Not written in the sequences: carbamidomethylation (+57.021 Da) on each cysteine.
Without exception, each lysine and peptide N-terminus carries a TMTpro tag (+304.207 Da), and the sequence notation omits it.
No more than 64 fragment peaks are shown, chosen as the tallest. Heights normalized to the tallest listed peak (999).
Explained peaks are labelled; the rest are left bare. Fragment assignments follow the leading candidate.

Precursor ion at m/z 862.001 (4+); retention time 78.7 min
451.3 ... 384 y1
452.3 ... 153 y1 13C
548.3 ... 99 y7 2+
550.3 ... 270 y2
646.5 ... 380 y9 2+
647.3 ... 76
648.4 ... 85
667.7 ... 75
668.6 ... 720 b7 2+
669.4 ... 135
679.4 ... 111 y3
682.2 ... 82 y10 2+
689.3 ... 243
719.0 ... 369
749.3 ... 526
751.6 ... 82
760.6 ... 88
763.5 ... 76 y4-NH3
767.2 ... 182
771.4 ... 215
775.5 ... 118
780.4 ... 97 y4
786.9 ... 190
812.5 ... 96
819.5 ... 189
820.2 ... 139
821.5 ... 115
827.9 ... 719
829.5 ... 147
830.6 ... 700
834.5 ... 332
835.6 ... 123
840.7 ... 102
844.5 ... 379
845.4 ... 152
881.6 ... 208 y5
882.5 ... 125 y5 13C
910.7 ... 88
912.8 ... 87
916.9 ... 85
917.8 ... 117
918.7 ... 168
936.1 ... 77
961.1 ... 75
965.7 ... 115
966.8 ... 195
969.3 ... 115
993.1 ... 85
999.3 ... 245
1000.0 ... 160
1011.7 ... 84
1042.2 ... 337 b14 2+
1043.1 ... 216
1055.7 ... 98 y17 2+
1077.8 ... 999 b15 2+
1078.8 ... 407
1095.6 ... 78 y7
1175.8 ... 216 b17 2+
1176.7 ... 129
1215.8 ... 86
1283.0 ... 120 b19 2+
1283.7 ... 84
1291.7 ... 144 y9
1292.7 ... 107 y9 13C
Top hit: VETGVLKPGM(+15.99)VVTFAPVN(+0.98)VTTEVK
Match confidence: 80%
Could also be: VETGVLKP(+15.99)GMVVTFAPVN(+0.98)VTTEVK [15%]
Positional isomers that this scan does not fully resolve.
Observed mass: 3443.975 Da

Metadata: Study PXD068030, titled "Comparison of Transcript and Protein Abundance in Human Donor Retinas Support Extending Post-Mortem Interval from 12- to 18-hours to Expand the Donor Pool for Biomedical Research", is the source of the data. Sampled organism(s): Homo sapiens. Recorded for this sample: material: retina (macular punch inferior to fovea); mixed in multiplex: post-mortem interval 12 h and 18 h, 7 donors; fraction: high pH fraction 31% acetonitrile. Enzyme used for proteolysis: trypsin. Fragmentation: CID; instrument: Orbitrap Eclipse. Fragments were measured at unit resolution, so match them within 0.5 m/z.